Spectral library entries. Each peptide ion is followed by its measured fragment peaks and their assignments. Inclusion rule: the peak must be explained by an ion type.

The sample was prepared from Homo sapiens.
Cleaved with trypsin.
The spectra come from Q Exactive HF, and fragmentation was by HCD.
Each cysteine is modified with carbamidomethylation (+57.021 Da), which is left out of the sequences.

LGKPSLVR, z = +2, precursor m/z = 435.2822
158.092  121 = y1-NH3
171.113  133 = b2
175.119  1181 = y1
257.161  171 = y2-NH3
274.187  127 = y2
280.166  176 = PSL-H2O internal
286.182  782 = y5^2
298.176  360 = PSL internal
299.208  135 = b3
300.192  159 = SLV internal
341.716  155 = y6-NH3^2
350.229  451 = y6^2
378.740  200 = y7^2
387.272  154 = y3
397.244  168 = PSLV internal
474.304  616 = y4
553.346  339 = y5-H2O
554.328  417 = y5-NH3
571.356  10000 = y5
699.451  242 = y6
756.473  862 = y7
How sure: 99%

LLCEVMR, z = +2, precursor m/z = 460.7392
133.043  956 = immonium C(cam)
158.092  151 = y1-NH3
175.119  1282 = y1
199.180  5244 = a2
227.175  748 = b2
231.116  107 = VM internal
262.086  366 = CE-CO internal
274.122  242 = LC internal
289.133  412 = y2-NH3
290.080  724 = CE internal
306.159  650 = y2
338.650  253 = y5-H2O^2
347.654  646 = y5^2
387.205  122 = b3
388.201  253 = y3-NH3
389.149  784 = CEV internal
403.164  139 = LCE internal
404.195  222 = y6^2
405.228  1439 = y3
516.258  271 = y4-H2O
534.270  2207 = y4
676.290  217 = y5-H2O
677.274  528 = y5-NH3
694.300  10000 = y5
807.384  2155 = y6
How sure: 99%

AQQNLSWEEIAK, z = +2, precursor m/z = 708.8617
129.102  9931 = y1-H2O
130.086  3845 = y1-NH3
147.113  7199 = y1
159.092  5638 = immonium W
183.077  5016 = b2-NH3
200.103  10000 = b2
218.150  3122 = y2
310.151  3666 = b3-H2O
331.234  1920 = y3
775.401  2099 = y6
862.430  4855 = y7
1089.557  2729 = y9
1200.597  2499 = y10-NH3
How sure: 99%

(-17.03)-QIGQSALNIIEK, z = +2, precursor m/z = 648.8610
129.102  10000 = y1-H2O
130.086  4766 = y1-NH3
147.113  6423 = y1
197.128  5131 = a2
225.124  2697 = b2
258.145  3193 = y2-H2O
276.154  2558 = y2
299.171  6066 = IGQ internal
341.218  1764 = LNI internal
371.228  1565 = y3-H2O
386.202  1263 = IGQS internal
389.240  3319 = y3
410.203  2728 = b4
479.223  1826 = b5-H2O
499.286  2248 = y9-H2O^2
502.322  1550 = y4
550.263  1633 = b6-H2O
616.365  4602 = y5
729.448  4245 = y6
800.486  3964 = y7
887.518  7715 = y8
How sure: 99%